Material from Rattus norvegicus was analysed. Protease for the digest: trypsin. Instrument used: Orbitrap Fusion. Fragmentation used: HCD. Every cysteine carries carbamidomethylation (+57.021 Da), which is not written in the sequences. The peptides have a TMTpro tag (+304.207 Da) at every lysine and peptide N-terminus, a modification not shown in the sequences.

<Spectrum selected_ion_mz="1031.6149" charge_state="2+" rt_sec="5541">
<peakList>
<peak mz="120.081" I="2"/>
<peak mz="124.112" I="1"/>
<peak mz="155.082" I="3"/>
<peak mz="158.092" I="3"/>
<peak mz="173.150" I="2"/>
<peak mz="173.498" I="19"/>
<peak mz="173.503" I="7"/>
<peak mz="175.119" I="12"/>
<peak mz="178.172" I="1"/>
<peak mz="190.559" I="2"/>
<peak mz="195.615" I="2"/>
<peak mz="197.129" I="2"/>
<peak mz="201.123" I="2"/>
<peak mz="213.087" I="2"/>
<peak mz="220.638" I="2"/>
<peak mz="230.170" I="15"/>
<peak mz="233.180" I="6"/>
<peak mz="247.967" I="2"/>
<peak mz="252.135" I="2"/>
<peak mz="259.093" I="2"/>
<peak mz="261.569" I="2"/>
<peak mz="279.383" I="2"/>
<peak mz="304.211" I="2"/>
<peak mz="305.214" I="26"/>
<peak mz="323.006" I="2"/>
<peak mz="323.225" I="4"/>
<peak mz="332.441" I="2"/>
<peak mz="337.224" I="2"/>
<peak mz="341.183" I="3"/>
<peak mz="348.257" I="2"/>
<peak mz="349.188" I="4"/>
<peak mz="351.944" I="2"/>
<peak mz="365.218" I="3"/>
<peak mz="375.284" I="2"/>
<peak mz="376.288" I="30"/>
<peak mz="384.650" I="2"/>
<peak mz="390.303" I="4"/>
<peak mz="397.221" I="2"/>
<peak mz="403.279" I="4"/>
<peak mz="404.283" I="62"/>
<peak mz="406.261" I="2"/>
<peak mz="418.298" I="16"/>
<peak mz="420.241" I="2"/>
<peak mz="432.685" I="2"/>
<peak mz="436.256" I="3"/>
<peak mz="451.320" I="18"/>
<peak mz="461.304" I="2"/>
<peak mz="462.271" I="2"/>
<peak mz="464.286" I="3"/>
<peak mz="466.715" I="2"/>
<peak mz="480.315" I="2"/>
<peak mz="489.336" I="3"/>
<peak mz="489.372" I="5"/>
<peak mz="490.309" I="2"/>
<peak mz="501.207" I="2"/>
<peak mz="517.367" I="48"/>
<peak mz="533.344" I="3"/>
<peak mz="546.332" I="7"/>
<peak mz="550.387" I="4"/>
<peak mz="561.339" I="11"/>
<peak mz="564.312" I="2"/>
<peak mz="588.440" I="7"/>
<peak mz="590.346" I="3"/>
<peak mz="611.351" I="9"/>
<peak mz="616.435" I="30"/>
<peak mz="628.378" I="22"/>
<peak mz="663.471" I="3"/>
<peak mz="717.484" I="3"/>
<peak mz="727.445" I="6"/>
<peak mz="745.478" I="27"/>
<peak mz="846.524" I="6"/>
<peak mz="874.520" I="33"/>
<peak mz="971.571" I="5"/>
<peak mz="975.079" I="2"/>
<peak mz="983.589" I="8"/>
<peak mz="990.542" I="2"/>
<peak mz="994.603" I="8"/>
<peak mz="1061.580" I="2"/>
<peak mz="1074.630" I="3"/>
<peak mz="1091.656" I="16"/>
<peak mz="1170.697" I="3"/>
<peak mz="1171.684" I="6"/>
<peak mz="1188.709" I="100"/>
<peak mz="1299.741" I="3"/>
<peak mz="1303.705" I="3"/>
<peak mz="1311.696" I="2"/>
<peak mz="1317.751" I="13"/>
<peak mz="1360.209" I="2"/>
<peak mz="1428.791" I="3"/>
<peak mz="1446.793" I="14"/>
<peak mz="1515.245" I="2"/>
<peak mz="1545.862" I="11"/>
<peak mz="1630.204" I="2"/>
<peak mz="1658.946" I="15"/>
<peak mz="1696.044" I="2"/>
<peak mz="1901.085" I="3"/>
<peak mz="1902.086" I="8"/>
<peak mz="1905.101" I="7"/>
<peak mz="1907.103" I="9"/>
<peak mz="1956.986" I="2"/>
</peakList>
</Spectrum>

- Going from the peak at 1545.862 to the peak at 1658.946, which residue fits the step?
  The match is leucine or isoleucine (L/I): gap 113.084, residue mass 113.084.

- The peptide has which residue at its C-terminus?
  Arginine, R.

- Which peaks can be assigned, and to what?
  {"155.082": "int PG", "158.092": "y1-NH3", "175.119": "y1", "197.129": "int VP", "201.123": "int SI", "252.135": "int PPG", "259.093": "int EE", "305.214": "cleaved tag", "341.183": "int PGVS", "349.188": "int PPPG", "365.218": "int PPGL", "376.288": "a1", "404.283": "b1", "462.271": "int PPPGL", "464.286": "int PPGLV", "489.372": "a2", "517.367": "b2", "546.332": "y11^2", "561.339": "int PPPGLV", "588.440": "a3", "611.351": "y6-NH3", "616.435": "b3", "628.378": "y6", "717.484": "a4", "727.445": "y7", "745.478": "b4", "846.524": "a5", "874.520": "b5", "971.571": "b6", "994.603": "y10", "1074.630": "y11-NH3", "1091.656": "y11", "1170.697": "y12-H2O", "1171.684": "y12-NH3", "1188.709": "y12", "1299.741": "y13-H2O", "1317.751": "y13", "1428.791": "y14-H2O", "1446.793": "y14", "1545.862": "y15", "1658.946": "y16"}

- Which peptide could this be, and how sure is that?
  VLVEEPPPGLVPGVSIR
Assignment confidence: almost certain, 99%
Next best: -

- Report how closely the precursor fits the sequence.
  m/z calculated: 1031.6152. Resulting error: -0.3 ppm.

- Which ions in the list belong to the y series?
  y1, y6, y7, y10, y11, y12, y13, y14, y15 and y16.

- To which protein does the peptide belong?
  ATP-binding cassette sub-family A member 7 (Abca7, Q7TNJ2), residues 792 to 808.

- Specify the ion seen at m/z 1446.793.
  m/z 1446.793 is y14: the last 14 residues (EEPPPGLVPGVSIR), charge 1+.